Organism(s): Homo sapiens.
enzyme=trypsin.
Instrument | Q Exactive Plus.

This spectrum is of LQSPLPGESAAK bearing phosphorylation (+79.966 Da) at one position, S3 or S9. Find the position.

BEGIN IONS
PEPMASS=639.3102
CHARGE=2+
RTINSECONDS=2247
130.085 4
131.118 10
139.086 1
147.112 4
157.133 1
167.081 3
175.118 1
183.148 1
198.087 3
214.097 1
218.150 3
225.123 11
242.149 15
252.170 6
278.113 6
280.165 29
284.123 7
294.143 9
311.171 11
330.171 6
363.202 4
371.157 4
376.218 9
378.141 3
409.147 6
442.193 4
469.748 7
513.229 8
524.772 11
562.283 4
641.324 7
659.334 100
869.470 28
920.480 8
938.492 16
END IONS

S3 is the modified position, so the peptide reads LQS(ph)PLPGESAAK. Checked against y4 at 376.218, y7 at 659.334 and y9 at 869.470: S3 fits, no fit for S9.

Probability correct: 99%
Interpreted peaks: 147.112 y1 +K, 218.150 y2 +A, 376.218 y4 +SA, 562.283 y6 +GE, 659.334 y7 +P, 330.171 y7++, 869.470 y9 +PL, 242.149 b2 +LQ, 409.147 b3 +S(ph), 130.085 y1-NH3, 641.324 y7-H2O, 938.492 y10-H3PO4, 469.748 y10-H3PO4++, 225.123 b2-NH3, 311.171 b3-H3PO4, 284.123 internal-PGE, 371.157 internal-PGES, 378.141 internal-S(ph)PL, 442.193 internal-PGESA, 513.229 internal-PGESAA